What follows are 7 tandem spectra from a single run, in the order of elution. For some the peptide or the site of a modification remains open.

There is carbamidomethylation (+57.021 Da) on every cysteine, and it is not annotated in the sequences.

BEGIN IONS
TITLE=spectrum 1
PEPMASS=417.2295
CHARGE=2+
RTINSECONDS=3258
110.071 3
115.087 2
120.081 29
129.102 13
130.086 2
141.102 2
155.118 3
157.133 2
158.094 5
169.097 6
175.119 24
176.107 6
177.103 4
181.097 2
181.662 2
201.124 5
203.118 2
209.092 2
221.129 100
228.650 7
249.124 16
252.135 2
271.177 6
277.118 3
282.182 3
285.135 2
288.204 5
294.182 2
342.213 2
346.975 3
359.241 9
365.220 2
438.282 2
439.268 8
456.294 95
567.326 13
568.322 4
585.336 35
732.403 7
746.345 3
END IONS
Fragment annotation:
mz,ion
175.119,y1 +R
288.204,y2 +L
359.241,y3 +A
456.294,y4 +P
228.650,y4²⁺
585.336,y5 +E
732.403,y6 +F
249.124,b2 +TF
158.094,y1-NH3
271.177,y2-NH3
342.213,y3-NH3
438.282,y4-H2O
439.268,y4-NH3
567.326,y5-H2O
221.129,a2
141.102,int. PA-CO
169.097,int. PA
277.118,int. FE
282.182,int. PAL
120.081,imm. F
Putative peptide: TFEPALR
Confidence in the match: near certain
Other candidates: none close
PTMs: none | Share of listed intensity explained: 86% | Cleavages seen: 6 of 6 | Protein match: NADH-quinone oxidoreductase subunit G (nuoG, P9WIV9) | Position in protein: 634-640

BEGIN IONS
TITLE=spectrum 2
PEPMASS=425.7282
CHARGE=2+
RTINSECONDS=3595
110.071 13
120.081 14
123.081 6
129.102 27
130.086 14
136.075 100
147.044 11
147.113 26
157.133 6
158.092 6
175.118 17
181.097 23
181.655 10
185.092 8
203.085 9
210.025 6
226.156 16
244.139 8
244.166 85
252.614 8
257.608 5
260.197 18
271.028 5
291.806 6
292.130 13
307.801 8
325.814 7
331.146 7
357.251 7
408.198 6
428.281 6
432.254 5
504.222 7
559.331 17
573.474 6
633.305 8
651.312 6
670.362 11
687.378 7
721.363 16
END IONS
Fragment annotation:
mz,ion
147.113,y1 +K
244.166,y2 +P
357.251,y3 +L
428.281,y4 +A
559.331,y5 +M
687.378,y6 +Q
292.130,b2 +YQ
129.102,y1-H2O
130.086,y1-NH3
226.156,y2-H2O
670.362,y6-NH3
203.085,int. MA
331.146,int. QMA
136.075,imm. Y
Putative peptide: YQMALPK
Confidence in the match: near certain
Other candidates: none close
PTMs: none | Share of listed intensity explained: 59% | Cleavages seen: 6 of 6 | Protein match: ESX-1 secretion system protein EccE1 (eccE1, P9WJE9) | Position in protein: 456-462

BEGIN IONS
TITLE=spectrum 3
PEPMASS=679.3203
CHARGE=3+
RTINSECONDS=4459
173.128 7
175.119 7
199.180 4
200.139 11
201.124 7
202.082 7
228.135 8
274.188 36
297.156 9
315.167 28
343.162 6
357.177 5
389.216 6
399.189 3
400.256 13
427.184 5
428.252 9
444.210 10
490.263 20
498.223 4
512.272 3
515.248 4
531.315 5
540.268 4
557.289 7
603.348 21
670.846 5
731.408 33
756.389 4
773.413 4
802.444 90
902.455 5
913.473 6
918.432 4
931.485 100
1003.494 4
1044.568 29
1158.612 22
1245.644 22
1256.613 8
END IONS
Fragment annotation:
mz,ion
531.315,y5
428.252,b4
557.289,b5 +E
540.268,b5-NH3
400.256,a4
Putative peptide: ITNVEGEGCGTCNIAEALK
Confidence in the match: toss-up
Other candidates: none close

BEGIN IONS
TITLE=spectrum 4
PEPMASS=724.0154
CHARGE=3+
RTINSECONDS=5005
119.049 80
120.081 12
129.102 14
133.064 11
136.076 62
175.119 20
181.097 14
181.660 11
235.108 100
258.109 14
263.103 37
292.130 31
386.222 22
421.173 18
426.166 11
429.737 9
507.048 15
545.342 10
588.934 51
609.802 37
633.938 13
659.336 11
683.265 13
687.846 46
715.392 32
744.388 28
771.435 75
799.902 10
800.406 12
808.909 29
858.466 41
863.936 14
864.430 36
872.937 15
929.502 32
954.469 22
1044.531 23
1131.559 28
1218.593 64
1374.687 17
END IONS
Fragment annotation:
mz,ion
175.119,y1 +R
545.342,y4 +EIK
771.435,y6 +PE
386.222,y6²⁺
858.466,y7 +S
429.737,y7²⁺
929.502,y8 +A
1044.531,y9 +D
1131.559,y10 +S
1218.593,y11 +S
609.802,y11²⁺
659.336,y12²⁺ +V
1374.687,y13 +G
687.846,y13²⁺
744.388,y14²⁺ +L
808.909,y15²⁺ +E
872.937,y16²⁺ +Q
954.469,y17²⁺ +Y
263.103,b2 +DF
426.166,b3 +Y
683.265,b5 +QE
799.902,y15-H2O²⁺
863.936,y16-H2O²⁺
864.430,y16-NH3²⁺
235.108,a2
258.109,int. QE
292.130,int. YQ
421.173,int. YQE
120.081,imm. F
136.076,imm. Y
800.406,y15-H2O²⁺ isotope
Putative peptide: DFYQELGVSSDASPEEIKR
Confidence in the match: near certain
Other candidates: none close
PTMs: none | Share of listed intensity explained: 79% | Cleavages seen: 14 of 18 | Protein match: Chaperone protein DnaJ 1 (dnaJ1, P9WNV9) | Position in protein: 10-28

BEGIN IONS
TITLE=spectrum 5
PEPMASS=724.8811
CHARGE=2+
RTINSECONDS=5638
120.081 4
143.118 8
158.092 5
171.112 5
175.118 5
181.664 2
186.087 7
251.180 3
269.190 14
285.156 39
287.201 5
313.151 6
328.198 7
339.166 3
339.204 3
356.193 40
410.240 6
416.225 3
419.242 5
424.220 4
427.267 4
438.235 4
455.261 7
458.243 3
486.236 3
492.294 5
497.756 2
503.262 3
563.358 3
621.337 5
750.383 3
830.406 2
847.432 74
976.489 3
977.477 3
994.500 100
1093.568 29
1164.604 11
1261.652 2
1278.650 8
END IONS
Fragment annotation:
mz,ion
175.118,y1 +R
492.294,y4 +AVF
621.337,y5 +E
750.383,y6 +E
847.432,y7 +P
424.220,y7²⁺
994.500,y8 +F
497.756,y8²⁺
1093.568,y9 +V
1164.604,y10 +A
1278.650,y11 +N
171.112,b2 +AV
285.156,b3 +N
356.193,b4 +A
455.261,b5 +V
158.092,y1-NH3
830.406,y7-NH3
976.489,y8-H2O
977.477,y8-NH3
339.166,b4-NH3
438.235,b5-NH3
143.118,a2
328.198,a4
427.267,a5
186.087,int. NA
120.081,imm. F
Putative peptide: AVNAVFPEEAVFR
Confidence in the match: near certain
Other candidates: none close
PTMs: none | Share of listed intensity explained: 87% | Cleavages seen: 9 of 12 | Protein match: Glucose-6-phosphate 1-dehydrogenase 2 (zwf2, P9WN73) | Position in protein: 191-203

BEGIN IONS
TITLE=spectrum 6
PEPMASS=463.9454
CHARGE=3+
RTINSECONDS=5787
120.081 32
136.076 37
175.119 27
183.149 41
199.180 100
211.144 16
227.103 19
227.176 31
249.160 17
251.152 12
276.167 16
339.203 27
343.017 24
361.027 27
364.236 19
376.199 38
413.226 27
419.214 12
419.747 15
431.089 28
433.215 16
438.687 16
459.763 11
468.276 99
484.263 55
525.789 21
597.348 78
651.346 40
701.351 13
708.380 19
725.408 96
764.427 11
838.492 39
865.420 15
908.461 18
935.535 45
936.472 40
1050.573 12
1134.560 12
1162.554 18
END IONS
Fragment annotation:
mz,ion
175.119,y1 +R
276.167,y2 +T
413.226,y3 +H
484.263,y4 +A
597.348,y5 +L
725.408,y6 +Q
838.492,y7 +L
419.747,y7²⁺
935.535,y8 +P
468.276,y8²⁺
1050.573,y9 +D
525.789,y9²⁺
227.176,b2 +LL
708.380,y6-NH3
459.763,y8-NH3²⁺
199.180,a2
183.149,int. PL-CO
211.144,int. PL
339.203,int. PLQ
Putative peptide: LLLDPLQLAHTR
Confidence in the match: near certain
Other candidates: none close
PTMs: none | Share of listed intensity explained: 63% | Cleavages seen: 10 of 11 | Protein match: Possible penicillin-binding protein (Rv1730c, P71988) | Position in protein: 231-242

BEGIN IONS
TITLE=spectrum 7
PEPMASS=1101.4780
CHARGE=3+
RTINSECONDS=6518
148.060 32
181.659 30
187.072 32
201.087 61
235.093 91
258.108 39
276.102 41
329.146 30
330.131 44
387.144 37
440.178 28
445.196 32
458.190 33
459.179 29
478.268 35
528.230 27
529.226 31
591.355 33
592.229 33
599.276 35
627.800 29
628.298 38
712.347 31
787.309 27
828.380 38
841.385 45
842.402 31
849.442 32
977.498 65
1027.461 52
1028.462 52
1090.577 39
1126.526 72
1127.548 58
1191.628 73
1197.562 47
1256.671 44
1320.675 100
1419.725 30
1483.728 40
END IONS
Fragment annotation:
mz,ion
148.060,y1 +E
235.093,y2 +S
599.276,b6
712.347,b7 +L
841.385,b8 +E
1027.461,b10 +GE
1126.526,b11 +V
1197.562,b12 +A
258.108,int. GAE
329.146,int. AGAE
330.131,int. AEE
528.230,int. PTAEE
1028.462,b10 isotope
Putative peptide: APTAEELEGEVAGAEEAEEAAVEAGEAEAAGESE
Confidence in the match: toss-up
Other candidates: none close
Likely co-fragmented peptide: SDLEM(ox)QYETLQEELM(ox)ALK (2+, m/z 1102.01): b4 445.196, y4 478.268, y5 591.355, b5 592.229, y7 849.442, y8 977.498, y9 1090.577, y10 1191.628, y11 1320.675, y12 1483.728

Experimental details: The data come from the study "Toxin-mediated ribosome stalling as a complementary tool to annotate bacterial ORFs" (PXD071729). The sample material stems from Mycobacterium tuberculosis H37Rv. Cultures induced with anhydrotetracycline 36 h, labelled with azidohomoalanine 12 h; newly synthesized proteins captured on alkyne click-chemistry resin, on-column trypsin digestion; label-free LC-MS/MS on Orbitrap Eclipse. Proteins were subjected to digestion with trypsin. Tandem mass spectra were obtained on Orbitrap Eclipse.